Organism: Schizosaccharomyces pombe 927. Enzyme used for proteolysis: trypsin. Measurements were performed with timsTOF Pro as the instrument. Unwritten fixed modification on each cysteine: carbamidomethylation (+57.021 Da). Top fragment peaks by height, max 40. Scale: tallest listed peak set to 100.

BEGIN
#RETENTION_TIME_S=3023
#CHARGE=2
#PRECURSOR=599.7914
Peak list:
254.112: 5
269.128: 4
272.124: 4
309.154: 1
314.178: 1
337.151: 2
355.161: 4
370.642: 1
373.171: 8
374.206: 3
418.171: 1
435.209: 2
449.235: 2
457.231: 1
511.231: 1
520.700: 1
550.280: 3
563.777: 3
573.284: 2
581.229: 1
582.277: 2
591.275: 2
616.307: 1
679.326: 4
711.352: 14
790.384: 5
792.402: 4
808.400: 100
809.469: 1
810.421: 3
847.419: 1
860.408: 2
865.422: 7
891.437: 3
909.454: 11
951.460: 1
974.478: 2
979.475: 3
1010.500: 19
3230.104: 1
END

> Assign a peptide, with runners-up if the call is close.
STTTPLYMER
Estimated probability: 0.99

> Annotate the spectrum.
y(5) = 711.352, y(6) = 808.400, y(7) = 909.454, y(8) = 1010.500, y(7)-H2O = 891.437, b(3)-H2O = 272.124, b(4)-H2O = 373.171, parent-NH3(2+) = 591.275

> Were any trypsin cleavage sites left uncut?
No missed sites.

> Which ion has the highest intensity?
The ion observed at m/z 808.400 is y(6). It represents the last 6 residues (PLYMER), charge 1+.